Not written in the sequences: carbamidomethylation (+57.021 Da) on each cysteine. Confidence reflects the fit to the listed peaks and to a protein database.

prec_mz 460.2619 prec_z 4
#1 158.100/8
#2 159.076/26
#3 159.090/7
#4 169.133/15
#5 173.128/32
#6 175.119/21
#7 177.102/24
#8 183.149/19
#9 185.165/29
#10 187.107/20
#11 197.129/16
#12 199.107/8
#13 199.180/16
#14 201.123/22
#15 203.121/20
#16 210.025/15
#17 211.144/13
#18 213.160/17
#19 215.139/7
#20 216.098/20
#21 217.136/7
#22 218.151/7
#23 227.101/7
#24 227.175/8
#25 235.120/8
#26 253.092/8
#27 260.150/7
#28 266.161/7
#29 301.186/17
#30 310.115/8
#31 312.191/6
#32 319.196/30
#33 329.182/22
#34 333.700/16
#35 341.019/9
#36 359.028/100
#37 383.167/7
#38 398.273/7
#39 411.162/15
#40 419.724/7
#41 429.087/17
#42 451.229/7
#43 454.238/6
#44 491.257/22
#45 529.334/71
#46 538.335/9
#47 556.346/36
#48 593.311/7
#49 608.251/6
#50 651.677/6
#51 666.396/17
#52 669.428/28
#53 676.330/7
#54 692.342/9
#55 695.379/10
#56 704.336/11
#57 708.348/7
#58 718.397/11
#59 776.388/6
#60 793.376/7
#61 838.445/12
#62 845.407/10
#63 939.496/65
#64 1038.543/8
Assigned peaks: [(159.076, "b2+"), (201.123, "y2-NH3+"), (216.098, "b3+"), (218.151, "y2+"), (301.186, "y3-H2O+"), (310.115, "internal-GDH"), (312.191, "internal-PIT"), (319.196, "y3+"), (329.182, "b4+"), (333.700, "y6++"), (398.273, "internal-GIKV"), (411.162, "internal-TGDH"), (419.724, "y8++"), (529.334, "y5+"), (538.335, "b6-H2O+"), (556.346, "b6+"), (666.396, "y6+"), (669.428, "b7+"), (838.445, "y8+"), (939.496, "y9+")]
Best hit: SAGIKVIMVTGDHPITAK
Certainty: 0.99
Other contenders: none
Chemical formula: C81H140N22O24S; Calculated mass: 1837.0132 Da; Share of listed intensity explained: 42%; Bond coverage: 11 of 17; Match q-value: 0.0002; Neutral mass: 1837.018 Da

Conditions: The study asks how the proteome of the anoxia-tolerant crucian carp responds to anoxia and reoxygenation. Brain, heart and liver from fish kept in normoxia, five days of anoxia, or five days of anoxia plus one day of reoxygenation (six fish per group) were analysed by label-free proteomics. Sample conditions: organism: Carassius carassius. Peptides were produced with trypsin as the protease. Spectra from Q Exactive.